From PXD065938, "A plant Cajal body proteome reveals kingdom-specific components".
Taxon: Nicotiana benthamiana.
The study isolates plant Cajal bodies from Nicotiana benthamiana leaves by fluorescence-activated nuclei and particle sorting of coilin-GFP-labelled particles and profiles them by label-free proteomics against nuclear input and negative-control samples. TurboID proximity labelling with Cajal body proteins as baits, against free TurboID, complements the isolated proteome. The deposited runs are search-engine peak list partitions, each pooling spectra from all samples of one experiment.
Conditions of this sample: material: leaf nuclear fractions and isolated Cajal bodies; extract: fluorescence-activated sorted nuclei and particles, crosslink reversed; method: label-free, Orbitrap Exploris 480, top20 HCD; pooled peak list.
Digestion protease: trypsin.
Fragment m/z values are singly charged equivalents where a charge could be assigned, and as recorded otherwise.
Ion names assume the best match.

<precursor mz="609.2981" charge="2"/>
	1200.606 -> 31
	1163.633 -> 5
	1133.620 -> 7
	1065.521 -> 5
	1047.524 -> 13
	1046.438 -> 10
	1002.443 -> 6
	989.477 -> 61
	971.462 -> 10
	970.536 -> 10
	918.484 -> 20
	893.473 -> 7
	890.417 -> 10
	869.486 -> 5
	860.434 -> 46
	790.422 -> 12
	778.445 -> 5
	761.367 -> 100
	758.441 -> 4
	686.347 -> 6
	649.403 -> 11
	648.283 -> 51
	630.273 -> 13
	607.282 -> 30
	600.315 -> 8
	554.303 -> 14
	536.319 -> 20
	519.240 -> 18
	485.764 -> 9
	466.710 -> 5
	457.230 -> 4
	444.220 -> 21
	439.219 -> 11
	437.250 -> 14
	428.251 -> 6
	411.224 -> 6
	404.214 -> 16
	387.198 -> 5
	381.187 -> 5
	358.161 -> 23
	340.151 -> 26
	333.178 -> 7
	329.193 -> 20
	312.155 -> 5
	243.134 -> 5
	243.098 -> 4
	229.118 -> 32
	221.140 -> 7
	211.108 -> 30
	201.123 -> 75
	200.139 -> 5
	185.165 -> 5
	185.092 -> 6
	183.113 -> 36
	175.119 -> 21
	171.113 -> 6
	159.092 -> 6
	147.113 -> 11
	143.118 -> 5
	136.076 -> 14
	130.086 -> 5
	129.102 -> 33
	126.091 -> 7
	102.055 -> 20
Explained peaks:
mz,ion
147.113,y1
333.178,y3
404.214,y4
519.240,y5
648.283,y6
761.367,y7
381.187,y7 2+
860.434,y8
989.477,y9
229.118,b2
358.161,b3
457.230,b4
129.102,y1-H2O
130.086,y1-NH3
630.273,y6-H2O
971.462,y9-H2O
211.108,b2-H2O
340.151,b3-H2O
439.219,b4-H2O
102.055,a1
201.123,a2
243.134,IE internal
First choice: EVEVIEDAGEK (prob. 0.99)
Modified residues: none; Chemical formula: C51H84N12O22; Calculated mass: 1216.5823 Da; Error: -0.5 ppm; Backbone bonds with an ion: 8 of 10; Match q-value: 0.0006; Neutral mass: 1216.582 Da; Stretches of unproven order: E1-V2, G9-E10